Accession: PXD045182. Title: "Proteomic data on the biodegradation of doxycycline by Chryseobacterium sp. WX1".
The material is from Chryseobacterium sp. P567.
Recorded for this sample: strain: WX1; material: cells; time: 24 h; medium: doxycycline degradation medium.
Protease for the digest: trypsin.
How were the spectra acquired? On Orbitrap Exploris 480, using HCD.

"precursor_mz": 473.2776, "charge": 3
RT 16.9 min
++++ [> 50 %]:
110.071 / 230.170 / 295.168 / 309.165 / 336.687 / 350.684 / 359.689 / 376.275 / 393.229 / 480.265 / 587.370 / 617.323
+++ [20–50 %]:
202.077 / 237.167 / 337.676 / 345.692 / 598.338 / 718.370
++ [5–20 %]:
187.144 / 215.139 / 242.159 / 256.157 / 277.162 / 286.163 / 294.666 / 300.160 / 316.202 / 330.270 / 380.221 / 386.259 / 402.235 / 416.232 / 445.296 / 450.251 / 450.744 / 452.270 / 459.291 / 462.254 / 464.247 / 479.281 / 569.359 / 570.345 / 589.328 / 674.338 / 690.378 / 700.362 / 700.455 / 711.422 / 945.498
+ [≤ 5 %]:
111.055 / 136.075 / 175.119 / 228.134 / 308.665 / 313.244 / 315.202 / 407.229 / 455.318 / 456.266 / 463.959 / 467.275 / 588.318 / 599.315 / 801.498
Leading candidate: [+229.1629]-YSHTINPK[+229.1629]
Estimated confidence: 99%
Competing matches: none in contention
Modified residues: a TMT 6/10/11-plex tag on the N-terminus and a TMT 6/10/11-plex tag on K8 | Error: -1.5 ppm | Intensity explained: 68% | Cleavages seen: 7 of 7 | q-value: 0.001 | Precursor neutral mass: 1416.811 Da | Residues the ladder does not order: none
Matched peaks:
  110.071 H immonium
  136.075 Y immonium
  187.144 int TI-CO
  215.139 int TI
  228.134 int IN
  230.170 cleaved tag
  237.167 y2++
  300.160 b3-H2O++
  309.165 b3++
  350.684 b4-H2O++
  359.689 b4++
  376.275 y1
  393.229 b1
  407.229 b5-H2O++
  416.232 b5++
  452.270 a2
  455.318 y2-H2O
  462.254 b2-H2O
  464.247 b6-H2O++
  467.275 prec-H2O+++
  480.265 b2
  569.359 y3-H2O
  570.345 y3-NH3
  587.370 y3
  589.328 a3
  599.315 b3-H2O
  617.323 b3
  690.378 a4
  700.362 b4-H2O
  700.455 y4
  718.370 b4
  801.498 y5
  945.498 b6